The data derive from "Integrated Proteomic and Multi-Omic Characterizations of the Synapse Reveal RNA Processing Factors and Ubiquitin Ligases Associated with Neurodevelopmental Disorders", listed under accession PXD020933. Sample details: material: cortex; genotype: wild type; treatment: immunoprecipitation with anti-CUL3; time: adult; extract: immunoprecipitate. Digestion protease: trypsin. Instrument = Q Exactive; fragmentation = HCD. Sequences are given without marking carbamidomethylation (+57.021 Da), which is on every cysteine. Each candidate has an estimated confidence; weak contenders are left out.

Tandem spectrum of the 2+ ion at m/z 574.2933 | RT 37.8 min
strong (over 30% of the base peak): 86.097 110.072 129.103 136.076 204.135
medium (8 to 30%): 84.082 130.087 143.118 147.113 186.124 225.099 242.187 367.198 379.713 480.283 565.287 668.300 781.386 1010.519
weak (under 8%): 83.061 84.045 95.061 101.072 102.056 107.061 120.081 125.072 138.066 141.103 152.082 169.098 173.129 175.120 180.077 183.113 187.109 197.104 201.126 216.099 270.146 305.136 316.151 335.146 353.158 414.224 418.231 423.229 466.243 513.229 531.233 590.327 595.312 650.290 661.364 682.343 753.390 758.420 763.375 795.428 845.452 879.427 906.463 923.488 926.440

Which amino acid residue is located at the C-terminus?
The residue is lysine (K).

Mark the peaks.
{"y1 +K": 147.113, "y2 +G": 204.135, "y3 +Y": 367.198, "y4 +L": 480.283, "y5 +D": 595.312, "y6 +S": 682.343, "y7 +L": 795.428, "y8 +Q": 923.488, "y9 +S": 1010.519, "b2 +HS": 225.099, "b3 +Q": 353.158, "b4 +L": 466.243, "b6 +SD": 668.300, "b7 +L": 781.386, "y1-H2O": 129.103, "y1-NH3": 130.087, "y2-H2O": 186.124, "y2-NH3": 187.109, "y8-NH3": 906.463, "b3-H2O": 335.146, "b6-H2O": 650.290, "b7-H2O": 763.375, "b8-H2O": 926.440, "a2": 197.104, "a7": 753.390, "p-H2O²⁺": 565.287, "int(LS-CO)": 173.129, "int(LS-H2O)": 183.113, "int(LS)": 201.126, "int(SQ)": 216.099, "int(LSD)": 316.151, "Imm-Q-NH3": 84.045, "Imm-K-NH3": 84.082, "Imm-L/I": 86.097, "Imm-Q": 101.072, "Imm-H": 110.072, "Imm-Y": 136.076}

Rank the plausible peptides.
HSQLSDLYGK 0.99

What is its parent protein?
Glutamate receptor ionotropic, NMDA 2B (GRIN2B, Q13224, Homo sapiens), residues 1032 to 1041 (other genes whose proteins hold it: 1).

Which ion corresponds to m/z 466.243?
That peak, m/z 466.243, is b4: the first 4 residues (HSQL), charge 1+.